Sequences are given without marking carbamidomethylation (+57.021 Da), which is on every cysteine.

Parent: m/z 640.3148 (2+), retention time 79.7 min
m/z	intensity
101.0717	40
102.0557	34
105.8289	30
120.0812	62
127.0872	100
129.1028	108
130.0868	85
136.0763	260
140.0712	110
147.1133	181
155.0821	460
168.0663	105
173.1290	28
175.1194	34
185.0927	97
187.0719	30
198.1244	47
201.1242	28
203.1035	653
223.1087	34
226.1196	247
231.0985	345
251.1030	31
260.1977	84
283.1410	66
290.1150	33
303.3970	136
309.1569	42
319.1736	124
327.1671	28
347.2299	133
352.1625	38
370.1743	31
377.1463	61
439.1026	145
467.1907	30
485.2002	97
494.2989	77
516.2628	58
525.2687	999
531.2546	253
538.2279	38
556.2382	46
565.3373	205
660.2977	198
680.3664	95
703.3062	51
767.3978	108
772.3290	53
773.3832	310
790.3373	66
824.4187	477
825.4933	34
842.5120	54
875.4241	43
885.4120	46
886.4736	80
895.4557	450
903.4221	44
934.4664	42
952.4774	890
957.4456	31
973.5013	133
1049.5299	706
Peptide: TEPGAGSDAFSLK (99%)
Modified residues: none | Chemical formula: C55H86N14O21 | Calculated mass: 1278.6092 Da | Error: +4.6 ppm | Bonds covered: 11 of 12 | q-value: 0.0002 | Termini: one end was not made by the enzyme
Ion assignments:
525.2687: y11^2
952.4774: y10
1049.5299: y11
203.1035: a2
824.4187: y8
155.0821: int. PG
895.4557: y9
231.0985: b2
226.1196: int. PGA
565.3373: y5
147.1133: y1
347.2299: y3
767.3978: y7
129.1028: y1-H2O
127.0872: int. PG-CO
485.2002: int. PGAGSD
680.3664: y6
130.0868: y1-NH3
260.1977: y2
494.2989: y4
283.1410: int. PGAG
120.0812: imm F
516.2628: y11-H2O^2
934.4664: y10-H2O
102.0557: imm E
370.1743: int. PGAGS
187.0719: int. DA
173.1290: int. SL-CO
201.1242: int. SL

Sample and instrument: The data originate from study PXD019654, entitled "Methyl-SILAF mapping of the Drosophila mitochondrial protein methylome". The analysed material came from Drosophila melanogaster. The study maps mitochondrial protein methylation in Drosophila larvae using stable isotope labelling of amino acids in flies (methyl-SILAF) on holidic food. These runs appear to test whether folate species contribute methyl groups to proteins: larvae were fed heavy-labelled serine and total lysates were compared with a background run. Enzymatic digestion was performed using trypsin. Fragmented by HCD.